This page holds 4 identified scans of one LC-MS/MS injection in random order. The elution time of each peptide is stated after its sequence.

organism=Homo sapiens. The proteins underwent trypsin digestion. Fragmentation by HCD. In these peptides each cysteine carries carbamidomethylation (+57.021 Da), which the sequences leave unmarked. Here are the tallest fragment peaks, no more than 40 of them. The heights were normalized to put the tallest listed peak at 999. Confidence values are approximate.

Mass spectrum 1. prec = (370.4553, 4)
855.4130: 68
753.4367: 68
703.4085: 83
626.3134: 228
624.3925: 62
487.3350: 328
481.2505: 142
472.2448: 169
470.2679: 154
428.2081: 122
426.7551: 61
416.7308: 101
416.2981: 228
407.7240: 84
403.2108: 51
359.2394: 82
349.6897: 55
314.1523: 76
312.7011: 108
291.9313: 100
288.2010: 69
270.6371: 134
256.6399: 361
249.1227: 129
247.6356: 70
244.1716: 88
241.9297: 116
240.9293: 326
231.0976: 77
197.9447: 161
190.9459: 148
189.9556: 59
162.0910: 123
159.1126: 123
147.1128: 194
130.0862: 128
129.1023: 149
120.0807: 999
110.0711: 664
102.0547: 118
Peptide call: (ac)-FRGHSVEHALRK
How sure: confident
Next best: nothing close
Peak labels:
imm F 120.08
imm H 110.07
y4 487.34
y3 416.30
y1 147.11
y8++ 470.27
y1-H2O 129.10
b4++ 270.64
y1-NH3 130.09
a1 162.09
b7++ 428.21
imm E 102.05
y5++ 312.70
y4++ 244.17
b5++ 314.15
b7 855.41
y6 753.44
y5 624.39
y7++ 426.76
b3 403.21
tR = 24.8 min

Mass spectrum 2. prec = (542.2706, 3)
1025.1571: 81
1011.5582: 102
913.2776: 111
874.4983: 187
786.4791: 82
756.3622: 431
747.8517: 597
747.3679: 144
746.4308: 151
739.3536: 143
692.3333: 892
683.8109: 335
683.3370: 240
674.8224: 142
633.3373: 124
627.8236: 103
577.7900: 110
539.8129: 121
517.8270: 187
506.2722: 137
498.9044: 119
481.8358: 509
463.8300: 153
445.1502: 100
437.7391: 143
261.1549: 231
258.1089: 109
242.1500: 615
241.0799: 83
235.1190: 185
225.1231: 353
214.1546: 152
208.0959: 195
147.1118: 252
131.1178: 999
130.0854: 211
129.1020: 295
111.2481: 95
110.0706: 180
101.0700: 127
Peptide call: LQEENHQLRSENK
How sure: confident
Next best: nothing close
Peak labels:
y11++ 692.33
b2 242.15
y12-NH3++ 747.85
y12++ 756.36
b2-NH3 225.12
y11-NH3++ 683.81
y1-H2O 129.10
y1 147.11
y11-H2O++ 683.34
y2 261.15
y1-NH3 130.09
imm H 110.07
a2 214.15
y12-H2O++ 747.37
y7++ 437.74
y8++ 506.27
imm Q 101.07
y5 633.34
int QE 258.11
tR = 16.8 min

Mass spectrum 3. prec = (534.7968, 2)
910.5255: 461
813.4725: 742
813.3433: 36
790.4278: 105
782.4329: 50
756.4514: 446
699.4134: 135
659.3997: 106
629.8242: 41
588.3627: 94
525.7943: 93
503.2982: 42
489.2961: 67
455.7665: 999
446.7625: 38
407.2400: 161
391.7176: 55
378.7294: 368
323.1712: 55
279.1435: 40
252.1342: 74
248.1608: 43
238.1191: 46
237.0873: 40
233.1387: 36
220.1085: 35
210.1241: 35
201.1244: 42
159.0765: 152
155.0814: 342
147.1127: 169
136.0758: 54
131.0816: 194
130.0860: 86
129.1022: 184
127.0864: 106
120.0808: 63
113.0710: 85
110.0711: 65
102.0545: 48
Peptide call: GTPGPAVRWK
How sure: fairly confident
Next best: nothing close
Peak labels:
y8++ 455.77
y7 813.47
y8 910.53
y6 756.45
y6++ 378.73
int PG 155.08
a2 131.08
y1-H2O 129.10
y1 147.11
y7++ 407.24
b2 159.08
int PG-CO 127.09
y5 659.40
y4 588.36
p-H2O++ 525.79
y1-NH3 130.09
int PGP 252.13
y3 489.30
int PGPA 323.17
b3-H2O 238.12
tR = 29.4 min

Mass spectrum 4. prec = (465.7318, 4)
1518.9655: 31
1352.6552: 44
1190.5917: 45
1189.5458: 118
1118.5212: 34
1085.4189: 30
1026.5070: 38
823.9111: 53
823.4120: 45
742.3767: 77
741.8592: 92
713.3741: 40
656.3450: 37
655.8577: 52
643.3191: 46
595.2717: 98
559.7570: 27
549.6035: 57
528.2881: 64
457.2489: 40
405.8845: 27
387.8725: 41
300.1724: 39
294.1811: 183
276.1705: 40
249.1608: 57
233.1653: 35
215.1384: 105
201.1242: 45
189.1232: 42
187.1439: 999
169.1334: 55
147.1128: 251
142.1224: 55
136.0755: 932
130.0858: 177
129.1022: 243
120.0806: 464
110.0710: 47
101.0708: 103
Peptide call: TIYGDHQRFVDAYFK
How sure: confident
Next best: nothing close
Peak labels:
a2 187.14
imm Y 136.08
imm F 120.08
y1 147.11
y1-H2O 129.10
y2 294.18
y1-NH3 130.09
b2 215.14
imm Q 101.07
y12++ 741.86
y6 742.38
y4 528.29
imm H 110.07
y5 643.32
y2-H2O 276.17
y3 457.25
b9 1118.52
tR = 40.9 min